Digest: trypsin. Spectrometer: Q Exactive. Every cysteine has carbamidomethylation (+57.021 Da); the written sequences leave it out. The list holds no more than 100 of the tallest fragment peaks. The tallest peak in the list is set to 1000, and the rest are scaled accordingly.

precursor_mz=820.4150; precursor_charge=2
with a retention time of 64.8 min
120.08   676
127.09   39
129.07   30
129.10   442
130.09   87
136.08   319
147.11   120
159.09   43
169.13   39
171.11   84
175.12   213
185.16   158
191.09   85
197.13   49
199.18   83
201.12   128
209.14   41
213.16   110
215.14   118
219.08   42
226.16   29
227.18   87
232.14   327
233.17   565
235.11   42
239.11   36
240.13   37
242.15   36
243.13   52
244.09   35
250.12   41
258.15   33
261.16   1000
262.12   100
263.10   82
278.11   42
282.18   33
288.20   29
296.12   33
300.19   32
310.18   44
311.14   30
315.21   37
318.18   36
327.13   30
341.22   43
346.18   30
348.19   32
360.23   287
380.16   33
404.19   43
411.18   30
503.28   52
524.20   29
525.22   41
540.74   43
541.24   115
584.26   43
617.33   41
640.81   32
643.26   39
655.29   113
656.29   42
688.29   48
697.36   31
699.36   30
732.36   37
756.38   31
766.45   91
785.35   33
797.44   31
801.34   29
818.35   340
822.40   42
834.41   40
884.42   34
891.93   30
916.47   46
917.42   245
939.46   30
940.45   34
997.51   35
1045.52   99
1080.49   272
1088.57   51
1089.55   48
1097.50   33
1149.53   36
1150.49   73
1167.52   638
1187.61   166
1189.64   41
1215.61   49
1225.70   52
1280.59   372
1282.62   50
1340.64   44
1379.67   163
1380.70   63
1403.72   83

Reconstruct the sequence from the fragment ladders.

Precursor m/z 820.4150 at 2+ works out to 1638.815 Da neutral mass.

Start at 19.018 (water plus a proton) and follow the y series from the C-terminus:
y1 175.12: +156.10 = R
y2 232.14: +57.02 = G
y4 404.19: +172.05 = maybe D + G; order not shown
y5 541.24: +137.05 = H
y6 655.29: +114.05 = N
y7 818.35: +163.06 = Y
y8 917.42: +99.07 = V
y9 1080.49: +163.07 = Y
y10 1167.52: +87.03 = S
y11 1280.59: +113.07 = L/I
y12 1379.67: +99.08 = V
End of the y ladder to MH+: 260.15 = maybe F + L/I; order not shown

Beginning at a proton (1.007), read the b ions from the N-terminus:
b2 261.16: +260.15 = maybe F + L/I; order not shown
b3 360.23: +99.07 = V

These singly charged ions give only part of the sequence: <260.15>VLSYVYNH<172.05>GR. Any L could be I.

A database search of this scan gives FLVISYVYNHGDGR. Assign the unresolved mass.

260.15 = FL (calculated 260.152)
172.05 = GD (calculated 172.048)
Total: 1638.815 Da calculated, 1638.815 Da from the precursor.

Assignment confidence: 0.99
Peak assignments:
| m/z | ion |
|---|---|
| 120.08 | Imm-F |
| 136.08 | Imm-Y |
| 175.12 | y1 |
| 185.16 | LV-CO internal |
| 201.12 | IS internal |
| 213.16 | LV internal |
| 232.14 | y2 |
| 233.17 | a2 |
| 250.12 | YN-CO internal |
| 261.16 | b2 |
| 278.11 | YN internal |
| 282.18 | VIS-H2O internal |
| 300.19 | VIS internal |
| 360.23 | b3 |
| 404.19 | y4 |
| 540.74 | y9²⁺ |
| 541.24 | y5 |
| 584.26 | y10²⁺ |
| 640.81 | y11²⁺ |
| 655.29 | y6 |
| 801.34 | y7-NH3 |
| 818.35 | y7 |
| 917.42 | y8 |
| 1080.49 | y9 |
| 1150.49 | y10-NH3 |
| 1167.52 | y10 |
| 1280.59 | y11 |
| 1379.67 | y12 |